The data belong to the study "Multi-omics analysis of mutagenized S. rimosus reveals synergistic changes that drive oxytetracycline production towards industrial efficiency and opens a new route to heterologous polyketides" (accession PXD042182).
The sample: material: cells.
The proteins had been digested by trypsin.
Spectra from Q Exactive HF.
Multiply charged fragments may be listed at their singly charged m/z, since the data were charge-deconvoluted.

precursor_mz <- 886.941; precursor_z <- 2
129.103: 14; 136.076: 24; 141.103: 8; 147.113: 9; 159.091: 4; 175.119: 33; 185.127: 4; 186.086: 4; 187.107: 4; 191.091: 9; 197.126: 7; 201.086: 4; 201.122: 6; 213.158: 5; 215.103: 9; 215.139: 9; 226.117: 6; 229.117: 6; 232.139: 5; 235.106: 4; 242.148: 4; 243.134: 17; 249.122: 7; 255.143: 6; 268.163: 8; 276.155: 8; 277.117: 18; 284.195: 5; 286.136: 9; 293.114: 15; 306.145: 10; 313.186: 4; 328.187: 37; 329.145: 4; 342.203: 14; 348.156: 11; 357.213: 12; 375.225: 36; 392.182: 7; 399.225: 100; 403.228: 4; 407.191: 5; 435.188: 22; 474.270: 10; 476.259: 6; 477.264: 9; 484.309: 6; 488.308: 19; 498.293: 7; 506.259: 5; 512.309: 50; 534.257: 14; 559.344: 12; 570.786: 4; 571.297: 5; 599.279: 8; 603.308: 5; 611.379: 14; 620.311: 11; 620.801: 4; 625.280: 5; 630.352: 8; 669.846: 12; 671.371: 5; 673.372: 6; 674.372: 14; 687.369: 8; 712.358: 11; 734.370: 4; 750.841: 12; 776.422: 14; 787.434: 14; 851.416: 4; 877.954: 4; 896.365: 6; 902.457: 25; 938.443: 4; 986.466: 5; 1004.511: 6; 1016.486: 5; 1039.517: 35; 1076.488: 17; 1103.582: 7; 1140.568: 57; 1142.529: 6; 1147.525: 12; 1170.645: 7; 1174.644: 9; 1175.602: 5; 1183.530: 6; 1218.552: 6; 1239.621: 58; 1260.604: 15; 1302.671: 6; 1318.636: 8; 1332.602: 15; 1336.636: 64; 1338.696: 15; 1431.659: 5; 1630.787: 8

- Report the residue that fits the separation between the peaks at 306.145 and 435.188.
  The interval measures 129.043 and matches glutamate (E), residue mass 129.043.

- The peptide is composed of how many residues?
  Number of residues: 16.

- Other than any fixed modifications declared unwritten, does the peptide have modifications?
  No modifications to list.

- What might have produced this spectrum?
  AAYEVVTHDLAAEVER
Confidence in the match: 99%
Also possible: nothing close

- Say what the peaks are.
  136.08 -> immonium Y, 175.12 -> y_1+, 306.15 -> b_3+, 328.19 -> int EVV, 392.18 -> int YEV, 403.23 -> y_3+, 407.19 -> a_4+, 435.19 -> b_4+, 506.26 -> a_5+, 534.26 -> b_5+, 570.79 -> y_10++, 603.31 -> y_5+, 620.31 -> y_11++, 669.85 -> y_12++, 734.37 -> b_7+, 787.43 -> y_7+, 851.42 -> y_15++, 877.95 -> precursor-H2O++, 902.46 -> y_8+, 986.47 -> b_9+, 1039.52 -> y_9+, 1140.57 -> y_10+, 1239.62 -> y_11+, 1338.70 -> y_12+, 1630.79 -> y_14+

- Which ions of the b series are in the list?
  b3, b4, b5, b7 and b9.

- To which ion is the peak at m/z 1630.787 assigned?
  m/z 1630.787 is due to y_14+, that is, the last 14 residues (YEVVTHDLAAEVER), charge 1+.